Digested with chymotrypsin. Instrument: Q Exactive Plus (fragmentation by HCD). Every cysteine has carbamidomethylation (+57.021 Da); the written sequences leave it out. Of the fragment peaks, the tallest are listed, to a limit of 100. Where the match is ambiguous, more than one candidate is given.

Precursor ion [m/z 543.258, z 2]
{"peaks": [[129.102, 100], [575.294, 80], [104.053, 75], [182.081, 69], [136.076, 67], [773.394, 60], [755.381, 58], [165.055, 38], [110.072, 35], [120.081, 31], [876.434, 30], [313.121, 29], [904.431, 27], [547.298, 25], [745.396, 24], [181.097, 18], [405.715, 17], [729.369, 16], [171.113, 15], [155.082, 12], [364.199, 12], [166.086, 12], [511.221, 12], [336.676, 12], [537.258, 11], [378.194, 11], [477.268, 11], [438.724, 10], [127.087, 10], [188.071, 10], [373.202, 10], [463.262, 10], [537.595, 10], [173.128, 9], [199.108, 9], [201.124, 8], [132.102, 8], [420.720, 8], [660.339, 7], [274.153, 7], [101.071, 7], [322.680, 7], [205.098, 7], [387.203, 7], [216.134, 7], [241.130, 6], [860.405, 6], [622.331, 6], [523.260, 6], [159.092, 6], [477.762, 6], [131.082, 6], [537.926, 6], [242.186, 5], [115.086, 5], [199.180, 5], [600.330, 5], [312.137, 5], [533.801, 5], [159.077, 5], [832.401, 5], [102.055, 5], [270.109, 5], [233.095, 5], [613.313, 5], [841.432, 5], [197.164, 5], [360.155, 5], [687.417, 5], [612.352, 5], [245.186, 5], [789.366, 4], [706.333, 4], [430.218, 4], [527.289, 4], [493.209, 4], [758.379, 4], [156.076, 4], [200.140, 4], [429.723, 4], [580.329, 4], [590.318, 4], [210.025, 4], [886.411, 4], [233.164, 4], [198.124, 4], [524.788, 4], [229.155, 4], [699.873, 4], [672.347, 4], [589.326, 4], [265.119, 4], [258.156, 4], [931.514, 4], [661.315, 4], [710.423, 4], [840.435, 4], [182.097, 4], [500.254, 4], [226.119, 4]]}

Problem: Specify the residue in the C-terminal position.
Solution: Tyrosine, symbol Y.

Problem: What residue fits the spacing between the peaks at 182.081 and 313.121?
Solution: That is a gap of 131.040, so it matches methionine (M) (residue mass 131.040).

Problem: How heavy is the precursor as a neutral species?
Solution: 1084.501 Da, the result of (m/z minus 1.00728) times 2.

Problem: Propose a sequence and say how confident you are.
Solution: TRGPYPTMY
P(correct): 99%
Lower-ranked matches: -

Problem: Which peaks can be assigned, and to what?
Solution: {"y1": 182.081, "y2": 313.121, "y4": 511.221, "b2": 258.156, "b5": 575.294, "b6": 672.347, "b6²⁺": 336.676, "b7": 773.394, "b7²⁺": 387.203, "b8": 904.431, "y4-H2O": 493.209, "b2-NH3": 241.130, "b7-H2O": 755.381, "b7-H2O²⁺": 378.194, "a5": 547.298, "a7": 745.396, "a8": 876.434, "internal-GP-CO": 127.087, "internal-GP": 155.082, "internal-PT-CO": 171.113, "internal-PT-H2O": 181.097, "internal-PT": 199.108, "internal-TM": 233.095, "M immonium": 104.053, "Y immonium": 136.076}

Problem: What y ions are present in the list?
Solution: y1, y2 and y4.